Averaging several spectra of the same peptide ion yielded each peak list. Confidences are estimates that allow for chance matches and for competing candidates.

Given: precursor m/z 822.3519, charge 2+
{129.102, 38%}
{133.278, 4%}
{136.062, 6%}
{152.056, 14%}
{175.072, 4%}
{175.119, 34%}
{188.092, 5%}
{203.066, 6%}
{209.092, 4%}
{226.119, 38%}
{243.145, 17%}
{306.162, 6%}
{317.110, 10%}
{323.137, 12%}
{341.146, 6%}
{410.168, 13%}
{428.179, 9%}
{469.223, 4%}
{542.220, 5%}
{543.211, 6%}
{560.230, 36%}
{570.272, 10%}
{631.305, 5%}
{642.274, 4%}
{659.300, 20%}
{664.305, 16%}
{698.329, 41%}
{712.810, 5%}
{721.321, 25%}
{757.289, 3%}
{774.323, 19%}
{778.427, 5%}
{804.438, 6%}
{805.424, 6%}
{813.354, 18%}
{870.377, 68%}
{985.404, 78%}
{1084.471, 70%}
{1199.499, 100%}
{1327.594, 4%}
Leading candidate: SDNKDVDGDQTYMR (secure)
Modifications: none; Molecular formula: C65H102N20O28S; Order not fixed by the main ion series: S1-D2
Fragment annotation: 175.072: a2+; 175.119: y1+; 203.066: b2+; 243.145: NK internal; 306.162: y2+; 317.110: b3+; 428.179: b4-NH3+; 469.223: y3+; 542.220: b5-H2O+; 560.230: b5+; 570.272: y4+; 631.305: a6+; 642.274: b6-NH3+; 659.300: b6+; 664.305: y11++; 698.329: y5+; 712.810: y12-NH3++; 721.321: y12++; 774.323: b7+; 813.354: y6+; 870.377: y7+; 985.404: y8+; 1084.471: y9+; 1199.499: y10+; 1327.594: y11+

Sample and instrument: The analysed material came from Escherichia coli. The method of fragmentation was HCD.